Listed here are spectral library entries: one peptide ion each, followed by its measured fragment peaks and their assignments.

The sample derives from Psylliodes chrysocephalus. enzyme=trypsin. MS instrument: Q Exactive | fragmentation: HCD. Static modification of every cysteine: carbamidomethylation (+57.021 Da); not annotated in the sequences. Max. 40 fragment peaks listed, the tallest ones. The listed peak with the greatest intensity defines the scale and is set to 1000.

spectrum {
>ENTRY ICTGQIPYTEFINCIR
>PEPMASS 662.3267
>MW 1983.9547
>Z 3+
mass  RelativeIntensity  ion
562.2762  1000  y4
757.4464  817
822.4286  790  y6
675.3596  771  y5
201.1232  730
599.3794  707
1052.5188  694  y8
673.3328  679  b6
1010.5315  671
739.4009  668
560.2487  644  b5
852.4821  551
233.1284  548
951.4725  524  y7
803.4281  422
670.4149  406
1114.5818  403
229.1182  388
175.1189  387  y1
505.7682  376
674.3806  374
287.1348  357  internal-TGQ
1097.5624  357
950.4971  346
824.4459  341
985.5527  333
274.1222  324  b2
261.1234  321
344.1600  309  internal-PYT-H2O
561.3098  309
447.1641  302  internal-CTGQ
376.1867  292
1312.6390  281  y10
543.2905  269
647.8152  261  y10-H2O²⁺
777.4229  253
1215.5833  252  y9
870.5307  249
362.1708  242  internal-PYT
263.1018  223
}
Probability correct: 99%

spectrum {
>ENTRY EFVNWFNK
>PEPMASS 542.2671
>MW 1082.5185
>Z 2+
mass  RelativeIntensity  ion
86.0970  1000
249.1235  762  a2
159.0917  694  immonium W
120.0810  678  immonium F
129.1024  622  y1-H2O
186.0876  528
231.1129  516
261.1560  500  y2
708.3474  476  y5
408.2244  445  y3
147.1128  379  y1
594.3041  310  y4
277.1199  253  b2
299.1713  250
214.1187  232  internal-VN
671.4017  227
807.4147  227  y6
572.3304  227
784.4827  223
130.0652  222
84.0813  202  immonium K-NH3
199.1804  196
130.0865  193  y1-NH3
524.7487  189
259.1067  171  b2-H2O
301.1283  150  internal-NW
170.0601  141
226.1189  137
175.1192  137
358.1755  135  b3-H2O
691.3193  131  y5-NH3
84.0451  129  immonium E-H2O
273.1331  125  internal-NW-CO
811.4415  125
219.1498  122
898.4604  120
244.1288  120  y2-NH3
102.0552  118  a1
448.1971  117  internal-NWF
534.2636  109
}
Probability correct: 99%

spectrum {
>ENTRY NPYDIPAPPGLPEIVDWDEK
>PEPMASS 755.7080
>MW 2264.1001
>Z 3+
mass  RelativeIntensity  ion
1130.5363  1000  y9
565.7721  818  y9²⁺
771.3680  645  b7
603.2766  594  b5
227.1027  520  internal-PE
932.5090  493
747.8777  462  y13²⁺
353.1819  444
252.1344  429  internal-PPG
904.4412  391  y7
490.1921  386  b4
791.3576  334  y6
692.2895  332  y5
577.2610  301  y4
982.1172  296
1022.4954  294  b10
365.2180  291  internal-PPGL
863.4450  283
272.1717  244
337.2230  244
340.1872  233  internal-LPE
862.4422  230
676.3403  225
276.1563  222  y2
1108.5293  217
199.1078  215  internal-PE-CO
466.2667  211
1033.4813  195  y8
1135.5806  185  b11
289.0854  184
402.1683  176
1045.5894  175
994.4843  171
1397.6931  169  y12
586.2489  167  b5-NH3
554.2833  151  internal-PEIVD
438.2716  148
516.2104  146  internal-VDWD
855.3893  144
258.1439  141  y2-H2O
}
Probability correct: 99%

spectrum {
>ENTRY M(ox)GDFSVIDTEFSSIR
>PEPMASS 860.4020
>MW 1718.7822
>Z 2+
mass  RelativeIntensity  ion
802.3908  1000
1067.5372  895  y9
796.4771  713
320.0907  660  b3
954.4510  607  y8
1253.6349  461  y11
120.0810  438  immonium F
205.0643  432  b2
1166.6057  363  y10
839.4200  323  y7
1400.6990  275  y12
175.1188  265  y1
558.7972  255
851.3911  198  p-H2O²⁺
159.0916  185
200.1390  177
558.2980  176
136.0760  176
233.1652  174
129.1024  172
467.1576  165  b4
228.1341  155
261.1596  155
274.1183  150
147.1129  149
439.1634  147  a4
843.3929  139
488.1807  132
609.3389  131  y5
709.3524  124
536.1804  117  b5-H2O
801.8944  115
371.7420  115
557.7974  113
738.3765  113  y6
256.0923  111  b3-CH4SO
371.2394  107
359.2043  107
850.9031  105
840.4344  100
}
Probability correct: 99%